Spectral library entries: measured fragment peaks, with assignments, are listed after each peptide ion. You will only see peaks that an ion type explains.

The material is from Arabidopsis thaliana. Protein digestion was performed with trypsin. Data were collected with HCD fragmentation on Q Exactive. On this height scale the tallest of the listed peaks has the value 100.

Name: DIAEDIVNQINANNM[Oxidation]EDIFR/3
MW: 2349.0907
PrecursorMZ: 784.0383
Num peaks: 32
120.081 34 Imm-F
175.118 18 y1+
201.123 100 a2+
228.134 6 internal IN
229.117 45 b2+
243.108 17 internal NQ
299.171 9 internal INA
300.155 16 b3+
316.112 18 internal AED
322.186 18 y2+
342.175 7 internal VNQ
356.191 6 internal NQI
401.203 7 a4+
429.195 14 b4+
435.270 12 y3+
455.257 6 internal IVNQ
544.222 17 b5+
550.296 11 y4+
657.303 15 b6+
679.338 12 y5+
756.368 7 b7+
826.381 7 y6+
990.461 8 y8-CH4SO+
998.474 9 b9+
1037.429 5 y8-NH3+
1054.452 18 y8+
1061.496 9 y18++
1125.493 12 y9+
1175.545 14 precursor++
1222.517 10 y10-NH3+
1239.536 31 y10+
1352.634 8 y11+
Assignment confidence: 0.99